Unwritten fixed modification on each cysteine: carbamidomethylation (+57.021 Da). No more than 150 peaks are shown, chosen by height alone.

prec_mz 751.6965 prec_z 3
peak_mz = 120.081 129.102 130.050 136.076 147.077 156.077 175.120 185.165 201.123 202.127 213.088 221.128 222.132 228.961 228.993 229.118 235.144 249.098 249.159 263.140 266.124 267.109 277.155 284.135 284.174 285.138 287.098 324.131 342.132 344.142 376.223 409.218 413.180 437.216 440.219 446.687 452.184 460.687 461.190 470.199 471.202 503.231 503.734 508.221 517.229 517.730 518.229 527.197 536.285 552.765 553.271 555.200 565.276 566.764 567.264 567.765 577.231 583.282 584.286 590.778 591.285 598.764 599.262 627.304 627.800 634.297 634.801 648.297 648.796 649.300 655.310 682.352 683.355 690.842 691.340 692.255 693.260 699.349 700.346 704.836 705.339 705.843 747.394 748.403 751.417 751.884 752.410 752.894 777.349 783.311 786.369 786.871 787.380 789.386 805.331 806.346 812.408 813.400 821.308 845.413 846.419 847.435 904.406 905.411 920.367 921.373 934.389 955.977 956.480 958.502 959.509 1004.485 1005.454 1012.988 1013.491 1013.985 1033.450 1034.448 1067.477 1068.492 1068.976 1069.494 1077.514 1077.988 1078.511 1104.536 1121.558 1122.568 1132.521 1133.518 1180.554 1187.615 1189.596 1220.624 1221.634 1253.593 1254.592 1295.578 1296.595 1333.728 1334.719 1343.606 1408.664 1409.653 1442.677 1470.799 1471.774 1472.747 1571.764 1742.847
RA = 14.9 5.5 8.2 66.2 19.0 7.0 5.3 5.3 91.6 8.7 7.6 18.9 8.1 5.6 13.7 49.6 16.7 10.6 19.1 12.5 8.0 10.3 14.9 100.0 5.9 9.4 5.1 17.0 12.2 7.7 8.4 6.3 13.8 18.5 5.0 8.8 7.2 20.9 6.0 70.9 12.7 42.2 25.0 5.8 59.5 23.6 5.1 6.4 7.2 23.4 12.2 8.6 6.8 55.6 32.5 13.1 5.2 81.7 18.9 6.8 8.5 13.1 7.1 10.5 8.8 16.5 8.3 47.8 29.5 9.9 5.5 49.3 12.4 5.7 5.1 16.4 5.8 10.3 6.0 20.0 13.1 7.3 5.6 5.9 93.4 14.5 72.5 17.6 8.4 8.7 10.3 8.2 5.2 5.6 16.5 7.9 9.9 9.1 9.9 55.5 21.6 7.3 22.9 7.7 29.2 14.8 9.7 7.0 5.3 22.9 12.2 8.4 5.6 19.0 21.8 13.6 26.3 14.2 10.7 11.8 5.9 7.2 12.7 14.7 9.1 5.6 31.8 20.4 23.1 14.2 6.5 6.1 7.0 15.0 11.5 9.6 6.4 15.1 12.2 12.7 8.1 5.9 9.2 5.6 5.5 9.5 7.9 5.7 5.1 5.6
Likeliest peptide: VEDGNMHHLVYLYVIGEHQ
P(correct): 99%
Formula: C101H149N27O30S
Calculated monoisotopic mass: 2252.0684 Da
Matched intensity: 66%
Precursor neutral mass: 2252.068 Da
What each peak is:
130.050,y1-NH3
136.076,imm Y
147.077,y1
201.123,a2
202.127,a2 isotope
229.118,b2
235.144,internal-VY-CO
249.159,internal-YL-CO
263.140,internal-VY
266.124,y2-H2O
267.109,y2-NH3
277.155,internal-YL
284.135,y2
285.138,y2 isotope
287.098,internal-DGN
324.131,internal-GEH
344.142,b3
376.223,internal-LVY
413.180,y3
437.216,internal-IGEH
440.219,internal-YLY
452.184,y4-H2O
460.687,b8++
461.190,b8++ isotope
470.199,y4
471.202,y4 isotope
508.221,b9-H2O++
517.229,b9++
517.730,b9++ isotope
518.229,b9++ 2nd isotope
552.765,y9-NH3++
553.271,y9-NH3++ isotope
565.276,y5-H2O
566.764,b10++
567.264,b10++ isotope
567.765,b10++ 2nd isotope
583.282,y5
584.286,y5 isotope
648.297,b11++
648.796,b11++ isotope
649.300,b11++ 2nd isotope
682.352,y6
683.355,y6 isotope
704.836,b12++
705.339,b12++ isotope
705.843,b12++ 2nd isotope
783.311,b7
786.369,b13++
786.871,b13++ isotope
787.380,b13++ 2nd isotope
845.413,y7
846.419,y7 isotope
920.367,b8
921.373,b8 isotope
958.502,y8
959.509,y8 isotope
1004.485,y17-NH3++
1005.454,a9
1012.988,y17++
1013.491,y17++ isotope
1013.985,y17++ 2nd isotope
1033.450,b9
1034.448,b9 isotope
1068.492,y18-H2O++
1077.514,y18++
1104.536,y9-NH3
1121.558,y9
1122.568,y9 isotope
1132.521,b10
1133.518,b10 isotope
1220.624,y10
1221.634,y10 isotope
1295.578,b11
1333.728,y11
1334.719,y11 isotope
1408.664,b12

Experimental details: The sample: organism: Metallosphaera javensis; material: whole cells; treatment: none (host monoculture). Digest: trypsin. MS2 spectra: HCD, acquired on Orbitrap Exploris 480.